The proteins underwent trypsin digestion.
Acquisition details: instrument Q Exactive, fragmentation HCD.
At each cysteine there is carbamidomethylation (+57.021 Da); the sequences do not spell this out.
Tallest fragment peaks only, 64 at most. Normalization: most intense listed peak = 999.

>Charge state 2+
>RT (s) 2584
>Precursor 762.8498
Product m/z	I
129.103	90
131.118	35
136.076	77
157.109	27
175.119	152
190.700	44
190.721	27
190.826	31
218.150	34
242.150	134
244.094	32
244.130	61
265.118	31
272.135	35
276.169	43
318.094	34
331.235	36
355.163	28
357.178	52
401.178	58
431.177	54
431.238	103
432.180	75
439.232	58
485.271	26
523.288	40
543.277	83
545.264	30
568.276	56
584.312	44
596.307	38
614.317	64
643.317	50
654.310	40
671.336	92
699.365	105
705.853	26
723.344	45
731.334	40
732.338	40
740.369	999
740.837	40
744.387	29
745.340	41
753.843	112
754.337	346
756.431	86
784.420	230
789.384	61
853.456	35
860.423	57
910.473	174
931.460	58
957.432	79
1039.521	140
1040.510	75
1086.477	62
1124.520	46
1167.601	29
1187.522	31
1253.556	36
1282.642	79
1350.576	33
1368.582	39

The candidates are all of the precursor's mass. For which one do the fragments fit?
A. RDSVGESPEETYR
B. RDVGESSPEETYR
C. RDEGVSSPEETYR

Candidate C, RDEGVSSPEETYR. Ion types: b and y; matched: 11 for A, 11 for B and 13 for C.

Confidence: confident, 99%
Ions assigned:
ion	m/z
imm Y	136.08
y1-H2O	157.11
y1	175.12
int. GVS	244.13
b2	272.14
b3	401.18
y3	439.23
y4	568.28
b7	731.33
precursor-H2O++	753.84
precursor-NH3++	754.34
b9	957.43
b10	1086.48
y10	1124.52
b11	1187.52
y11	1253.56
b12	1350.58
y12	1368.58